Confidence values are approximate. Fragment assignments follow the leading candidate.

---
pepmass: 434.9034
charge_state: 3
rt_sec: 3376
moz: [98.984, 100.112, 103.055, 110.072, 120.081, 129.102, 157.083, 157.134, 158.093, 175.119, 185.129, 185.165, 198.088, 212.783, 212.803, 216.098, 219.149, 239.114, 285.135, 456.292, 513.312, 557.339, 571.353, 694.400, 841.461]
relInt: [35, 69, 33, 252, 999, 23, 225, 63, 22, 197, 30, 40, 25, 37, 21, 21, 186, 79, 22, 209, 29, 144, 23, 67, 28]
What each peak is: 175.119 (y1), 456.292 (y4), 557.339 (y5), 694.400 (y6), 841.461 (y7), 158.093 (y1-NH3), 219.149 (a2), 157.134 (int(AI-CO)), 185.129 (int(AI)), 198.088 (int(GGT-H2O)), 216.098 (int(GGT)), 239.114 (int(HT)), 285.135 (int(FH)), 110.072 (Imm-H), 120.081 (Imm-F)
ID: VFGGTFHTPAIR (confidence 90%)
Chemical formula: C61H91N17O15
Matched intensity: 81%
Backbone bonds with an ion: 5 of 11
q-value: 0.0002
Order taken from the database: V1-T5, P9-I11

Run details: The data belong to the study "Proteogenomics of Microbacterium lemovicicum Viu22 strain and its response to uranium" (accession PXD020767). Sample source (organism): Microbacterium sp. LEw-1055. Recorded for this sample: strain: Viu22. Digestion enzyme: trypsin. Instrument | Q Exactive HF.